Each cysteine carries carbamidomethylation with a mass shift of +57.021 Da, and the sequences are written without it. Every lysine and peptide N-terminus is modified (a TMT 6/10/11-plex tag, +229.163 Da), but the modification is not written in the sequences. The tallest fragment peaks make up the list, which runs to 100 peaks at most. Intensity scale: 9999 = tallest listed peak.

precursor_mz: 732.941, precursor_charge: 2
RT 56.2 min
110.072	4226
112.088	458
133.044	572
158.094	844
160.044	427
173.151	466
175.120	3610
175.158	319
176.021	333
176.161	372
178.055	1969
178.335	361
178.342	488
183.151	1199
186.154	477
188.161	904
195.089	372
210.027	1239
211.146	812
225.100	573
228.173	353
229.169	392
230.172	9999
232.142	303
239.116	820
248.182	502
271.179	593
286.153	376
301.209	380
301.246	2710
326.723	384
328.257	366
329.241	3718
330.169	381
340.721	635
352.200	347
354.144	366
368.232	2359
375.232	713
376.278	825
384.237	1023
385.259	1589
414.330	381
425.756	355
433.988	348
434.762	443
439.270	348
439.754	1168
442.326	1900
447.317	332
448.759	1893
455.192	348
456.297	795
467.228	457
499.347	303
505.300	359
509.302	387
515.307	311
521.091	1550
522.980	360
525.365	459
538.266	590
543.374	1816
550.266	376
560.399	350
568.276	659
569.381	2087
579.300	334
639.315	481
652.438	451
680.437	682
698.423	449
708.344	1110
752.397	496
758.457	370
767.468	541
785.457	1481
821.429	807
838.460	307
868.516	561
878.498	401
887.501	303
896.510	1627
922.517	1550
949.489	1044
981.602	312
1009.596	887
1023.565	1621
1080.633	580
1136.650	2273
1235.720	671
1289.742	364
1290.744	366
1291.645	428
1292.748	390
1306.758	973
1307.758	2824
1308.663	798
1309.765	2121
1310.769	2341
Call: VLTHSELAPLR
Confidence in the match: 0.99
Formula: C63[13C]4H114N17[15N]O18; Monoisotopic mass: 1463.8663 Da; Bond coverage: 9 of 10; Observed mass: 1463.867 Da
Fragment matches:
110.072 imm. H
112.088 imm. R-NH3
158.094 y1-NH3
175.120 y1
183.151 PL-CO internal
211.146 PL internal
225.100 HS internal
230.172 whole tag
239.116 TH internal
271.179 y2-NH3
301.246 a1
329.241 b1
330.169 SEL internal
352.200 LTH internal
354.144 HSE internal
368.232 y3-NH3
375.232 b5-H2O²⁺
384.237 b5²⁺
385.259 y3
414.330 a2
439.270 y4-NH3
439.754 b6-H2O²⁺
442.326 b2
448.759 b6²⁺
455.192 THSE internal
456.297 y4
467.228 HSEL internal
505.300 b7²⁺
525.365 b3-H2O
543.374 b3
569.381 y5
652.438 a4
680.437 b4
698.423 y6
767.468 b5
785.457 y7
868.516 a6
878.498 b6-H2O
896.510 b6
922.517 y8
981.602 a7
1009.596 b7
1023.565 y9
1080.633 b8
1136.650 y10

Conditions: The study covers Homo sapiens and Rattus norvegicus. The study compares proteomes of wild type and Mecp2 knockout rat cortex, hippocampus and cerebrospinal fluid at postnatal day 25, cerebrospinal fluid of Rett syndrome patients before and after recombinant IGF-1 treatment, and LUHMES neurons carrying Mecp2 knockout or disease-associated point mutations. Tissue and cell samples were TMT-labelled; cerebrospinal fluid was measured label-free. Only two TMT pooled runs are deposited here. Protein cleavage by trypsin. Run on Orbitrap Fusion Lumos, fragmented with HCD.